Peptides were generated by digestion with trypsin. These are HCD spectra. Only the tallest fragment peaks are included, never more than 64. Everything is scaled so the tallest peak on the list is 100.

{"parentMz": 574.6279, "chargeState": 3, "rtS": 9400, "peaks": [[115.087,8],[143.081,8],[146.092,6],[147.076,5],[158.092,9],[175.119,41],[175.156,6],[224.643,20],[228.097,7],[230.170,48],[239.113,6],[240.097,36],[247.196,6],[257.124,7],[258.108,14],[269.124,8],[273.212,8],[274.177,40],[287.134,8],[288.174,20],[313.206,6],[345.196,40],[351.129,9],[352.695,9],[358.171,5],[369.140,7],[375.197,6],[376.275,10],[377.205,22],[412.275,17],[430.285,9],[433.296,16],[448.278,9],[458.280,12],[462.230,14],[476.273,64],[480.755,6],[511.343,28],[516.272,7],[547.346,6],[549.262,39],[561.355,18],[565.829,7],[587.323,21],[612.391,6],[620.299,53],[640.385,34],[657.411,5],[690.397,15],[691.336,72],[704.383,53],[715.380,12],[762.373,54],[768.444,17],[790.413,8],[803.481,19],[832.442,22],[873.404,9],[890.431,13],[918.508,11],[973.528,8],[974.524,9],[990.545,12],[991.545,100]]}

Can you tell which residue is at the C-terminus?
That is arginine (R).

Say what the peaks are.
y1+ +R 175.119, y3+ +AE 375.197, y4+ +S 462.230, y5+ +S 549.262, y6+ +A 620.299, y7+ +A 691.336, y8+ +A 762.373, y9+ +Q 890.431, b1+ +(tmt)-M(ox) 377.205, b2+ +V 476.273, b4+ +VE 704.383, b5+ +Q 832.442, y1-NH3+ 158.092, y2-NH3+ 287.134, y3-NH3+ 358.171, y9-NH3+ 873.404, b2-CH4SO+ 412.275, b3-CH4SO+ 511.343, b4-CH4SO+ 640.385, b5-CH4SO+ 768.444, a2+ 448.278, a3+ 547.346, int AA-CO 115.087, int AA 143.081, int EQ-H2O 240.097, int QQ 257.124, int EQ 258.108, cleaved tag 230.170

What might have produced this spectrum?
(tmt)-M(ox)VVEQQAAASSAER, near certain

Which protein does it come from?
Central pair complex 1 (CPC1, Q6J4H1), residues 354 to 367.

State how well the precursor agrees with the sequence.
Calculation gives m/z 574.6278, hence an error of +0.1 ppm.